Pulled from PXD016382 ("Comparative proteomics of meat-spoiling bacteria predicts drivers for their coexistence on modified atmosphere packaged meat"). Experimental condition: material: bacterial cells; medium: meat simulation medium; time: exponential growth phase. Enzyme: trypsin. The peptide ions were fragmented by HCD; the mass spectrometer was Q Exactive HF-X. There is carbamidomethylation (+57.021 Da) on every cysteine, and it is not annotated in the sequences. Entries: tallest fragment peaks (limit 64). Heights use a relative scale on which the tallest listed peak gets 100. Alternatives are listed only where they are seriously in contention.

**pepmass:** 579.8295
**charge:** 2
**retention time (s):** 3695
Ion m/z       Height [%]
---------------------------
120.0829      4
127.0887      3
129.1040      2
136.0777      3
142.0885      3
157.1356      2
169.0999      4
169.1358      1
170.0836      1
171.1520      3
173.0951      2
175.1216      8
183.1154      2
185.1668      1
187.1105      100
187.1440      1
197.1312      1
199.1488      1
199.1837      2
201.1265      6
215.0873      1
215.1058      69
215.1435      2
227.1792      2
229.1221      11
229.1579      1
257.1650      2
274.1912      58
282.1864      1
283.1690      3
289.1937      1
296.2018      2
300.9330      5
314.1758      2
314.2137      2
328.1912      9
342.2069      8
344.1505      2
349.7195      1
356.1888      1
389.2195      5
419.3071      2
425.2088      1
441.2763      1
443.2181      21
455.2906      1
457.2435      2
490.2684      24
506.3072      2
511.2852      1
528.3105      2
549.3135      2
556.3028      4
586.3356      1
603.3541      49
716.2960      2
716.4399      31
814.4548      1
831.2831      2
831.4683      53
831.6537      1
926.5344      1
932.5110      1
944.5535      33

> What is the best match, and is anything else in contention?
1) DVLDILTDVR	0.99

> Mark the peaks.
187.1105,a(2)
215.1058,b(2)
274.1912,y(2)
831.4683,y(7)
603.3541,y(5)
944.5535,y(8)
716.4399,y(6)
490.2684,y(4)
443.2181,b(4)
229.1221,internal-LD
328.1912,b(3)
342.2069,internal-LDI
175.1216,y(1)
201.1265,internal-LD-CO
389.2195,y(3)
556.3028,b(5)
227.1792,internal-IL
199.1837,internal-IL-CO
528.3105,a(5)
215.1435,internal-LT
257.1650,y(2)-NH3
441.2763,internal-VLDI
349.7195,y(6)-H2O(2+)
425.2088,b(4)-H2O
197.1312,internal-LT-H2O
926.5344,y(8)-H2O
455.2906,internal-LDIL

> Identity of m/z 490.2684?
The peak at m/z 490.2684 is y(4): the last 4 residues (TDVR), charge 1+.

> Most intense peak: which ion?
The ion a(2) gives the peak at m/z 187.1105; it corresponds to the first 2 residues (DV), charge 1+, minus CO.